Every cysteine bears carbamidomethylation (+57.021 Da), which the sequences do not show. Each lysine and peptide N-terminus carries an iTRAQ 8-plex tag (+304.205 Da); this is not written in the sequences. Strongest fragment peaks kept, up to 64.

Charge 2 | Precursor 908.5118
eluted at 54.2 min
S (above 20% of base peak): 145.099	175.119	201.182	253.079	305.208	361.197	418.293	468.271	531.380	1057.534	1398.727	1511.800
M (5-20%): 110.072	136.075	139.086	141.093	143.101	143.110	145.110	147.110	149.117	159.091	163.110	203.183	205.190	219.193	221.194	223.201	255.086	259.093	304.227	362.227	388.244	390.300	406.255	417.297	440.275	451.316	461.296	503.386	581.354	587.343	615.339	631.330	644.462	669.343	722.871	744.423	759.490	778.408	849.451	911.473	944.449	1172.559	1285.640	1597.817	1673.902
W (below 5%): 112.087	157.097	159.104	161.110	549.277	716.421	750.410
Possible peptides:
1. LLIDIGTGYYVER, 99%
Modified residues: only the fixed ones | Calculated mass: 1815.0085 Da | Mass error: +0.3 ppm | Share of listed intensity explained: 38%
Fragment matches: 175.119 is y1+; 944.449 is y8+; 1057.534 is y9+; 1172.559 is y10+; 1285.640 is y11+; 1398.727 is y12+; 418.293 is b1+; 531.380 is b2+; 644.462 is b3+; 759.490 is b4+; 390.300 is a1+; 503.386 is a2+; 112.087 is immonium R-NH3; 136.075 is immonium Y

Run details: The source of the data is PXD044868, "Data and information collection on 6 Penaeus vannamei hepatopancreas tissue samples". This one is from Penaeus vannamei. Sample conditions: material: hepatopancreas; treatment: white spot syndrome virus infection; time: 12 h post infection. The enzyme used for digestion was trypsin. The instrument was Q Exactive HF.